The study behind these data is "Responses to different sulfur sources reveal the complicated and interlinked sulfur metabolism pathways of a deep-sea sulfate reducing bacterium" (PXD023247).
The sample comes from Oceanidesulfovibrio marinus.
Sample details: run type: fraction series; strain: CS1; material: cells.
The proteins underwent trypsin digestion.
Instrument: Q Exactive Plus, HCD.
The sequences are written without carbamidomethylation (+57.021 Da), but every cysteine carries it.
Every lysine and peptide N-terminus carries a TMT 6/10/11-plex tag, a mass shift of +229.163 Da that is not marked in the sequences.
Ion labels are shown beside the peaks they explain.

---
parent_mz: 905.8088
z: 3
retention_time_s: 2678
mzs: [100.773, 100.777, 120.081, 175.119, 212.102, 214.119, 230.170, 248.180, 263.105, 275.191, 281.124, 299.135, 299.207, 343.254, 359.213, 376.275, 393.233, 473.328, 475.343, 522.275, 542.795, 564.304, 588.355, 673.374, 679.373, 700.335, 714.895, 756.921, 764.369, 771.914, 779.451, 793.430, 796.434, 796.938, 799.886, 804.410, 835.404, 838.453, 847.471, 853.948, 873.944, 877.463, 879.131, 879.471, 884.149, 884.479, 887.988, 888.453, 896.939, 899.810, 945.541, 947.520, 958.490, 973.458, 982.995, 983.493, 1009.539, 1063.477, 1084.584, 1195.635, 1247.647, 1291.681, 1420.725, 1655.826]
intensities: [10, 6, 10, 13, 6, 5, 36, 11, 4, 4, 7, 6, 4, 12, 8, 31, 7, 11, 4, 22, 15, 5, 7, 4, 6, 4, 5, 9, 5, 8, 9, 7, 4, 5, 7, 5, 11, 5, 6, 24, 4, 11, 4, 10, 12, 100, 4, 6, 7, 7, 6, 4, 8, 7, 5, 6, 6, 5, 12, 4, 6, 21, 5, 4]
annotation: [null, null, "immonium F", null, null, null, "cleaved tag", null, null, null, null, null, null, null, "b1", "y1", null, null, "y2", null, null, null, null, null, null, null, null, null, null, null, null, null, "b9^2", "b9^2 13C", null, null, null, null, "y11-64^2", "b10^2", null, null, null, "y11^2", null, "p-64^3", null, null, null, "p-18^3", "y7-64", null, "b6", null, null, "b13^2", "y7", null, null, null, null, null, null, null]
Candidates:
  EIELEDKFEN[Deamidated]MGAQM[Oxidation]VK (confidence 0.55)